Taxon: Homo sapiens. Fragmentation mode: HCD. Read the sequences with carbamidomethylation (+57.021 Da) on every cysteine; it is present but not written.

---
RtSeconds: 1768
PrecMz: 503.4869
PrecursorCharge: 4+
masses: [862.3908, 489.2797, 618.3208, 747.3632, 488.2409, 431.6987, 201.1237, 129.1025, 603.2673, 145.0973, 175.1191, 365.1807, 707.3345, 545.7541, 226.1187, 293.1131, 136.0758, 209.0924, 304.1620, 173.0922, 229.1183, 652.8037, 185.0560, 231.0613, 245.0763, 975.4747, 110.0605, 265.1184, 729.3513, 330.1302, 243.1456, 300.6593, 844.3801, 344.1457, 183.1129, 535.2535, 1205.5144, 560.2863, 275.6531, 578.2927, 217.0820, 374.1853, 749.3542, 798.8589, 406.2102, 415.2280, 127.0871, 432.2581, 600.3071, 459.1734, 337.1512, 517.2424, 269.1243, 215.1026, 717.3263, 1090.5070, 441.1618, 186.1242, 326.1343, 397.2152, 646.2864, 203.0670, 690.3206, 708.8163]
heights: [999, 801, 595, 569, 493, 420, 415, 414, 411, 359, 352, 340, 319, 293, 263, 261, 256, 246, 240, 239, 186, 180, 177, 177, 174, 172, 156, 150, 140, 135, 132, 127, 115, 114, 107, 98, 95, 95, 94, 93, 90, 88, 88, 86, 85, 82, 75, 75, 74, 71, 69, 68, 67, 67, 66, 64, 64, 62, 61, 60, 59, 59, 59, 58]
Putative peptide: ATNKYEVDDIDEEGKER - 99%
Chemical formula: C83H131N23O35 | Theoretical neutral mass: 2009.9178 Da | Matched intensity: 84% | Backbone bonds with an ion: 14 of 16 | Protein: SAGA-associated factor 29 (SGF29, Q96ES7) | Precursor neutral mass: 2009.918 Da
Matched peaks:
y_1	175.12
y_2	304.16
y_3	432.26
y_4	489.28
y_5	618.32
y_6	747.36
y_6(2+)	374.19
y_7	862.39
y_7(2+)	431.70
y_8	975.47
y_8(2+)	488.24
y_9	1090.51
y_9(2+)	545.75
y_10(2+)	603.27
y_11(2+)	652.80
y_12(2+)	717.33
y_13(2+)	798.86
b_2	173.09
b_4	415.23
b_5	578.29
b_6	707.33
y_5-H2O	600.31
y_5-H2O(2+)	300.66
y_6-H2O	729.35
y_6-H2O(2+)	365.18
y_7-H2O	844.38
y_12-NH3(2+)	708.82
b_3-H2O	269.12
b_4-H2O	397.22
b_5-H2O	560.29
a_2	145.10
int GK	186.12
int EV-CO	201.12
int DD-CO	203.07
int VD	215.10
int DE-CO	217.08
int EV	229.12
int DD	231.06
int NK	243.15
int DE	245.08
int YE-CO	265.12
int YE	293.11
int EVD-H2O	326.13
int VDD	330.13
int EVD	344.15
int NKY	406.21
int EVDD	459.17
int NKYE	535.25
imm Y	136.08